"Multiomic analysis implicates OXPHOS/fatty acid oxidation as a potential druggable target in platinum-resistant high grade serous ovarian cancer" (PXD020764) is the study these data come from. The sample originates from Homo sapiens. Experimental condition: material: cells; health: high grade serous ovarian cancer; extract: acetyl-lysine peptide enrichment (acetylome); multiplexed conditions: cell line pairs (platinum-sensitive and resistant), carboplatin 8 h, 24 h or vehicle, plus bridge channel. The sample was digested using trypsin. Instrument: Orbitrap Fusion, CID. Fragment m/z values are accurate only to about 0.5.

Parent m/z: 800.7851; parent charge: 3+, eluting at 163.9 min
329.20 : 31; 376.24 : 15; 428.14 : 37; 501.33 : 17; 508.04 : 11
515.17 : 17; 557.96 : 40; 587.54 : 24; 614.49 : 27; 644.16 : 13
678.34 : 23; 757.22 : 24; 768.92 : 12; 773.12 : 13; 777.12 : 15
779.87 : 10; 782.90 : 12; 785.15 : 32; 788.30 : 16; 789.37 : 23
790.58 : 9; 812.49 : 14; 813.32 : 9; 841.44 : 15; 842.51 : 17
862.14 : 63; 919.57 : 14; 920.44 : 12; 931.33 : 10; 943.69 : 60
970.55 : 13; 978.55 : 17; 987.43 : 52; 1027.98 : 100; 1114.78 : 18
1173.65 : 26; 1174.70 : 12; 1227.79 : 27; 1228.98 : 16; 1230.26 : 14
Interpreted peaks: 329.20 = y3 | 428.14 = y4 | 515.17 = y5 | 678.34 = y6 | 1173.65 = y11 | 587.54 = y11++ | 644.16 = y12++ | 501.33 = b6++ | 1114.78 = b7 | 557.96 = b7++ | 1227.79 = b8 | 614.49 = b8++ | 777.12 = b11++ | 812.49 = b12++ | 862.14 = b13++ | 943.69 = b14++ | 987.43 = b15++ | 1174.70 = y11 13C | 1228.98 = b8 13C
First choice: [+229.1629]-DLEK[+42.0106]PFLLPVEAVYSVPGR
Estimated probability: 0.99
Calculated mass: 2399.3303 Da
Precursor error: +1.3 ppm
Bond coverage: 9 of 18
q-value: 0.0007
Neutral mass: 2399.333 Da